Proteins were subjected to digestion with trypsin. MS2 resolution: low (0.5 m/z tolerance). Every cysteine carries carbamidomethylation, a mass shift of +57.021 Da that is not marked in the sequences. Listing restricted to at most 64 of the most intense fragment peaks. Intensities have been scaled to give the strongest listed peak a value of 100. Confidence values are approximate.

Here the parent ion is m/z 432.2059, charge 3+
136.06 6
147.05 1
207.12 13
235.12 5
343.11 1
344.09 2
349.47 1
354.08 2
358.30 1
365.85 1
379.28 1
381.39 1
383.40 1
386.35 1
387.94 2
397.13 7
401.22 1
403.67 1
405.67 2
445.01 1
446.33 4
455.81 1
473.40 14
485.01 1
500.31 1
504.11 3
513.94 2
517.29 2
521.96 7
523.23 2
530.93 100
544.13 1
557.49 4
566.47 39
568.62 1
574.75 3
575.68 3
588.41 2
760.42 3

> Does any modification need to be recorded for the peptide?
Negative.

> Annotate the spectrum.
446.33 [y4], 588.41 [y6], 530.93 [y11²⁺], 566.47 [y12²⁺], 235.12 [b2], 574.75 [b12²⁺], 521.96 [y11-H2O²⁺], 557.49 [y12-H2O²⁺], 207.12 [a2], 473.40 [y10²⁺ or b10-H2O²⁺]

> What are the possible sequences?
YADGKGDAANNAK - 99%

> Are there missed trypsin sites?
1, on the C-terminal side of K5.

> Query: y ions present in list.
y4, y6, y11 and y12.

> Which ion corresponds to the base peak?
m/z 530.93 corresponds to y11²⁺, i.e. the last 11 residues (DGKGDAANNAK), charge 2+.